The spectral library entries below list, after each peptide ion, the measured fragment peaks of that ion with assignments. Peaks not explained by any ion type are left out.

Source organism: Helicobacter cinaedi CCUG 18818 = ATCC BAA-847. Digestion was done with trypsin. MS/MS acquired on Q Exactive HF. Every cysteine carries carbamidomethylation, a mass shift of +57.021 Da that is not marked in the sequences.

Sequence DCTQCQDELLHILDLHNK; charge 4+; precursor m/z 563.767
	101.071|257 imm. Q
	110.072|999 imm. H
	129.102|182 y1-H2O+
	133.043|420 imm. C(cam)
	212.103|127 int. TQ-H2O
	223.156|197 int. LH-CO
	230.112|314 int. TQ
	244.129|147 y2-NH3+
	245.076|276 int. DE
	248.071|118 a2+
	251.150|420 int. LH
	256.154|137 y4++
	261.155|581 y2+
	276.065|790 b2+
	358.162|171 int. DEL
	359.102|152 b3-H2O+
	364.234|150 int. LLH
	377.111|176 b3+
	398.214|288 y3+
	479.262|281 int. HILD
	487.162|142 b4-H2O+
	495.281|507 y8++
	505.170|201 b4+
	511.298|516 y4+
	551.821|247 y9++
	626.325|327 y5+
	672.883|217 y11++
	721.392|134 y6-H2O+
	730.395|388 y12++
	739.407|479 y6+
	785.915|203 y13-NH3++
	852.497|547 y7+
	874.443|132 y14++
	989.551|385 y8+
Confidence in the match: 99%

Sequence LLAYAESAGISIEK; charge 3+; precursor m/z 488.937
	102.055|150 imm. E
	129.103|762 y1-H2O+
	130.086|133 y1-NH3+
	136.076|293 imm. Y
	147.113|305 y1+
	199.181|312 a2+
	227.177|126 b2+
	258.145|191 y2-H2O+
	276.156|135 y2+
	298.212|99 b3+
	315.181|92 y6-NH3++
	359.206|999 y7++
	476.273|267 y4+
	646.379|369 y6+
	717.408|105 y7+
	804.450|86 y8+
Confidence in the match: 99%

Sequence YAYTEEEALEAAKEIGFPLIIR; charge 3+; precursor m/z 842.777
	120.081|108 imm. F
	136.076|999 imm. Y
	175.119|83 y1+
	207.113|462 a2+
	211.145|45 int. PL
	231.097|57 int. TE
	235.108|338 b2+
	237.124|52 int. YT-CO
	247.109|65 int. YT-H2O
	259.092|58 int. EE
	265.117|58 int. YT
	398.172|51 b3+
	611.427|213 y5+
	758.490|77 y6+
	785.473|52 y14++
	815.514|350 y7+
	885.516|69 y16++
	928.603|206 y8+
	950.023|78 y17++
	1014.550|101 y18++
	1057.646|209 y9+
	1065.084|167 y19++
	1146.605|109 y20++
	1185.727|194 y10+
	1256.772|107 y11+
	1327.832|165 y12+
	1456.842|113 y13+
	1640.949|54 y15+
Confidence in the match: 99%

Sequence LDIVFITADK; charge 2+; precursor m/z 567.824
	120.081|266 imm. F
	129.102|385 y1-H2O+
	130.086|130 y1-NH3+
	145.097|87 int. TA-CO
	147.113|198 y1+
	173.092|120 int. TA
	185.164|333 int. IV-CO
	187.144|221 int. IT-CO
	197.128|89 int. IT-H2O
	201.124|405 a2+
	213.159|238 int. IV
	215.139|158 int. IT
	229.118|729 b2+
	233.166|202 int. FI-CO
	247.145|224 int. VF
	261.159|130 int. FI
	262.139|351 y2+
	288.120|223 int. TAD
	328.188|130 int. DIV
	333.176|367 y3+
	342.204|293 b3+
	360.228|209 int. IVF
	362.209|120 int. FIT
	401.205|86 int. ITAD
	434.224|687 y4+
	475.254|163 int. DIVF
	547.305|293 y5+
	588.342|86 b5+
	694.376|999 y6+
	793.445|632 y7+
	1021.548|236 y9+
Confidence in the match: 99%

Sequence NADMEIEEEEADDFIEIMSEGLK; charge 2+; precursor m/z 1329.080
	104.053|91 imm. M
	147.113|133 y1+
	158.092|133 a2+
	169.061|153 b2-NH3+
	186.087|999 b2+
	215.139|84 int. EI-CO
	219.079|159 int. MS
	241.082|100 int. EE-H2O
	243.134|166 int. EI
	247.075|206 int. DM
	259.093|150 int. EE
	261.090|366 int. ME
	274.103|102 int. SEG
	283.104|87 b3-H2O+
	301.114|845 b3+
	317.218|391 y3+
	370.125|86 int. EEE-H2O
	372.176|106 int. EIE
	374.174|138 int. MEI
	376.117|388 int. DME
	388.135|106 int. EEE
	432.154|420 b4+
	446.261|206 y4+
	447.154|122 int. ADME
	489.203|102 int. DMEI
	533.203|96 a5+
	533.292|699 y5+
	544.170|297 b5-NH3+
	561.196|962 b5+
	657.256|145 b6-NH3+
	664.334|932 y6+
	674.283|318 b6+
	777.418|511 y7+
	786.297|96 b7-NH3+
	803.325|162 b7+
	906.460|654 y8+
	932.366|125 b8+
	1019.545|247 y9+
	1061.405|81 b9+
	1166.614|255 y10+
	1281.640|226 y11+
	1396.665|272 y12+
	1467.706|317 y13+
	1596.744|233 y14+
	1725.783|148 y15+
	1854.846|114 y16+
	1983.883|106 y17+
Confidence in the match: 99%

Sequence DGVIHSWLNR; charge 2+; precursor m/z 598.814
	110.072|355 imm. H
	173.056|65 b2+
	175.119|190 y1+
	223.155|32 int. IH-CO
	225.098|92 int. HS
	228.133|26 int. LN
	244.129|219 a3+
	251.151|116 int. IH
	272.124|408 b3+
	274.120|33 int. SW
	289.161|60 y2+
	338.181|30 y5++
	397.706|183 y6-H2O++
	402.245|77 y3+
	406.712|406 y6++
	411.177|26 int. HSW
	454.249|38 y7-H2O++
	463.255|74 y7++
	494.272|53 a5+
	522.267|101 b5+
	524.261|30 int. IHSW
	532.293|25 y9-H2O++
	541.295|76 y9++
	571.297|24 y4-NH3+
	588.325|234 y4+
	589.806|45 parent-H2O++
	590.301|47 parent-NH3++
	609.302|32 b6+
	657.343|34 y5-H2O+
	658.331|40 y5-NH3+
	675.357|999 y5+
	777.375|40 b7-H2O+
	794.401|78 y6-H2O+
	795.390|103 b7+
	812.416|975 y6+
	908.471|24 b8+
	925.500|270 y7+
Confidence in the match: 99%